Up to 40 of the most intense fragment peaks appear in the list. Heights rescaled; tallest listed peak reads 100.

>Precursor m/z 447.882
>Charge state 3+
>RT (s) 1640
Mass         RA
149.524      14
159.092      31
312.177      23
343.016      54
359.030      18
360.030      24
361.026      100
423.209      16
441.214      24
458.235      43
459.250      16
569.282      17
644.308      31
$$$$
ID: ARTEWEQEHR (secure, 99%)
PTMs: none | Matched intensity: 45% | Backbone bonds with an ion: 5 of 9 | Organism: Mus musculus | Measured neutral mass: 1340.624 Da | Order not fixed by the main ion series: A1-E4, H9-R10
Labelled peaks: [(458.24, "b4+"), (644.31, "b5+"), (159.09, "immonium W"), (441.21, "y3+"), (312.18, "y2+"), (569.28, "y4+"), (423.21, "y3-H2O+")]

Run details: Material from Mus musculus was analysed. Enzyme: trypsin. The instrument was Orbitrap Exploris 480, and the fragmentation method was HCD.